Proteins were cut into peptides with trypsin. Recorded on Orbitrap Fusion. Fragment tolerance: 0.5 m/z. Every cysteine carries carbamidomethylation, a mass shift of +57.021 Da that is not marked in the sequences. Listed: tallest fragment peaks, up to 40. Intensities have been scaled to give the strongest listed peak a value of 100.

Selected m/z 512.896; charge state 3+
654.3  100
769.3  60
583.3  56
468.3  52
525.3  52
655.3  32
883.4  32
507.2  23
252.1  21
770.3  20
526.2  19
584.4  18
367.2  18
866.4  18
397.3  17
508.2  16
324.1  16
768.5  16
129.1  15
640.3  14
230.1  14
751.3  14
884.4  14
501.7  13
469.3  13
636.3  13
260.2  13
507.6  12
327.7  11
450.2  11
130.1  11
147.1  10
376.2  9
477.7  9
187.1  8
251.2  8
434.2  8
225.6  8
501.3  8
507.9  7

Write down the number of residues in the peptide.
The peptide has 14 residues.

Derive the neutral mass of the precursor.
With 1.00728 as the proton mass, (m/z − 1.00728) × 3 = 1535.666 Da.

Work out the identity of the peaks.
b6 or y6 654.3
b7 769.3
y5 583.3
y4 or b4 468.3
b5 525.3
y8 883.4
b2 252.1
b7 13C 770.3
b5 13C 526.2
y5 13C 584.4
b3 367.2
y8-NH3 866.4
y3 397.3
y7 768.5
y1-H2O 129.1
y8 13C 884.4
y6-H2O or b6-H2O 636.3
y2 260.2
b6++ or y6++ 327.7
b4-H2O or y4-H2O 450.2
y1 147.1
b9++ 477.7

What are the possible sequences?
1) HNDTGEDNADAHLK: 99%

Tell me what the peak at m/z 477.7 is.
m/z 477.7 is labelled b9++, which refers to the first 9 residues (HNDTGEDNA), charge 2+.

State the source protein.
Secondary thiamine-phosphate synthase enzyme (Nmar_0111, A9A150), residues 92 to 105.

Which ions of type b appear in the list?
b2, b3, b5, b7 and b9.

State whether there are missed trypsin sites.
None present.